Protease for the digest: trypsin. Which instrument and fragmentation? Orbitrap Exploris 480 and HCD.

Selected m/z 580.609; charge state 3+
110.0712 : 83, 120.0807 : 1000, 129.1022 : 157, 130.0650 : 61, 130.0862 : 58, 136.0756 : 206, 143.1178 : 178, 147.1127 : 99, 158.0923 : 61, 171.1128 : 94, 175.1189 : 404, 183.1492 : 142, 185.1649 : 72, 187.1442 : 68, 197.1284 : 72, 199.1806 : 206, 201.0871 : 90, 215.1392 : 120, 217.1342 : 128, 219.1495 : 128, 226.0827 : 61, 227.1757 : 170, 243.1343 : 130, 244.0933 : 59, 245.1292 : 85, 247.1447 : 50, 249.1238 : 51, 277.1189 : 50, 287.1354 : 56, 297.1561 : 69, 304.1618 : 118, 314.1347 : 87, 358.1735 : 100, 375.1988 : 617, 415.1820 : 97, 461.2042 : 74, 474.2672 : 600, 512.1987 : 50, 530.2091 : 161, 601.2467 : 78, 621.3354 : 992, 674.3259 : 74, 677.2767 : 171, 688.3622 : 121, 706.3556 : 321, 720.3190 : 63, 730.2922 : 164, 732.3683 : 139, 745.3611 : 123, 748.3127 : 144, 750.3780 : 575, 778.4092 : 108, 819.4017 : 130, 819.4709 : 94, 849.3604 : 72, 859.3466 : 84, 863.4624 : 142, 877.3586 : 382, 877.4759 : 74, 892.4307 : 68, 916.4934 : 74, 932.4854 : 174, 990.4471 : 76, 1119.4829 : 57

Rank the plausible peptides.
FPTDTDAELEFVAER
P(correct): 98%
Lower-ranked matches: none

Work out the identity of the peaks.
[(120.0807, "imm F"), (143.1178, "internal VA-28"), (158.0923, "y1-17"), (171.1128, "internal VA"), (175.1189, "y1"), (201.0871, "internal AE"), (215.1392, "internal EL-28"), (217.1342, "a2"), (219.1495, "internal FV-28"), (243.1343, "internal EL"), (245.1292, "b2"), (247.1447, "internal FV"), (249.1238, "internal EF-28"), (277.1189, "internal EF"), (287.1354, "y2-17"), (304.1618, "y2"), (314.1347, "internal PTD"), (358.1735, "y3-17"), (375.1988, "y3"), (415.1820, "internal PTDT"), (461.2042, "b4"), (474.2672, "y4"), (530.2091, "internal PTDTD"), (601.2467, "internal PTDTDA"), (621.3354, "y5"), (677.2767, "b6"), (720.3190, "a7"), (732.3683, "y6-18"), (748.3127, "b7"), (750.3780, "y6"), (849.3604, "a8"), (859.3466, "b8-18"), (863.4624, "y7"), (877.3586, "b8"), (990.4471, "b9"), (1119.4829, "b10")]

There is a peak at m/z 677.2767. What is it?
m/z 677.2767: b6, the first 6 residues (FPTDTD), charge 1+.

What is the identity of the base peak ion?
What appears at m/z 120.0807 is imm F, namely the immonium ion of phenylalanine.

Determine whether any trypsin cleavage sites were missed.
No site was missed.

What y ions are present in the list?
y1, y2, y3, y4, y5, y6 and y7.